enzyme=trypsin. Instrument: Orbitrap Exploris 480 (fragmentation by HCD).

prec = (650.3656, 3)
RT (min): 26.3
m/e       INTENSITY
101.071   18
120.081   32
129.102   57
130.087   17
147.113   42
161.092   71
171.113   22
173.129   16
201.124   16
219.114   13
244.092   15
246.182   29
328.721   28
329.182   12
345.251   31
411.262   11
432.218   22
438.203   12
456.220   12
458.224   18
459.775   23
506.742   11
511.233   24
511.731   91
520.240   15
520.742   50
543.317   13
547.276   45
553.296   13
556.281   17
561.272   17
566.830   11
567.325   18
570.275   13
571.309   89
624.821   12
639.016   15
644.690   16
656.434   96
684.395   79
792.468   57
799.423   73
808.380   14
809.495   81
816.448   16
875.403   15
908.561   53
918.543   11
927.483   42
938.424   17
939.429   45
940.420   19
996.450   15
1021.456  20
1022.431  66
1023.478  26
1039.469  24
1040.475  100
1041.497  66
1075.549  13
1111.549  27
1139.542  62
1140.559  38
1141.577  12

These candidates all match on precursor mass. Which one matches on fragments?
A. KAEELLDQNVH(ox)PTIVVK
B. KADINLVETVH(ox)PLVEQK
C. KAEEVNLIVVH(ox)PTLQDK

Option A. The number of matched b and y ions is 14 for A, 1 for B and 3 for C.

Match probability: 90%
Matched peaks:
y1: 147.113
y2: 246.182
y3: 345.251
y3^2: 173.129
y6: 656.434
y6^2: 328.721
y7: 809.495
y8: 908.561
b3: 329.182
b4: 458.224
b5: 571.309
b6: 684.395
b7: 799.423
b8: 927.483
y1-18: 129.102
y1-17: 130.087
y7-17: 792.468
y10-18^2: 566.830
y10-17^2: 567.325
b5-18: 553.296
a5: 543.317
precursor-17^3: 644.690
DQ internal: 244.092
PTIV internal: 411.262
imm. Q: 101.071